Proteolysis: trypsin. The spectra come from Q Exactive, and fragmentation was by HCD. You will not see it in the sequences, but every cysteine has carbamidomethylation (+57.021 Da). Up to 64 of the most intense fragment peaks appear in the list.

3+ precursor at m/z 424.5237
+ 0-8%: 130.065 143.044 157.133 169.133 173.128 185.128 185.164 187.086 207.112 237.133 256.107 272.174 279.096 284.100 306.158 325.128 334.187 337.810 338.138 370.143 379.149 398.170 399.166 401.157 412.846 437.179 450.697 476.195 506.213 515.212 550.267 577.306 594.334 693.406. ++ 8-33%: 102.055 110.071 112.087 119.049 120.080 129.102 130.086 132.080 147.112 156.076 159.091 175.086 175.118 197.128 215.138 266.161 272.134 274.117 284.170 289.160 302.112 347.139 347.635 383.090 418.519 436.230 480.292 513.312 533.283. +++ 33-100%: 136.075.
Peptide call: ELEVTEPFNR, carrying a calcium ion in place of two protons (+37.947 Da) at an undetermined site
Probability: 0.75
Next best: something unlisted 0.25
What each peak is: 120.080 is imm F | 418.519 is precursor-H2O+++ | 175.118 is y1 | 533.283 is y4 | 102.055 is a1 | 215.138 is a2 | 272.134 is y2-NH3 | 436.230 is y3 | 289.160 is y2 | 112.087 is imm R-NH3 | 506.213 is y8-H2O++ | 450.697 is y7++ | 515.212 is y8++ | 401.157 is y6++